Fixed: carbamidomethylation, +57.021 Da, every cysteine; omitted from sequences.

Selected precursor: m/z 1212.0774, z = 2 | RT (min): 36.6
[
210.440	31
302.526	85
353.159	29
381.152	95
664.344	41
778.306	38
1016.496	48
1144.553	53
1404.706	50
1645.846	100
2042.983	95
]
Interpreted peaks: y15 (1645.846) | b4 (381.152) | y11 (1144.553) | y13 (1404.706) | y10 (1016.496) | y6 (664.344) | b9 (778.306) | a4 (353.159)
Top hit: GADHPGGADQIFIQGHASPGTYAR - fairly confident
Modifications: none
Share of listed intensity explained: 68%
Bond coverage: 6 of 23
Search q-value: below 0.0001
Observed mass: 2422.140 Da

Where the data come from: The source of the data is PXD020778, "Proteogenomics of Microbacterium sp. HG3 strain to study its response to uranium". Organism: Microbacterium sp. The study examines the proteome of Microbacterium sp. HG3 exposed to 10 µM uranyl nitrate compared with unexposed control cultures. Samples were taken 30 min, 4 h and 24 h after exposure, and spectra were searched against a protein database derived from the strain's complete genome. The proteins underwent trypsin digestion. Which instrument? Q Exactive HF.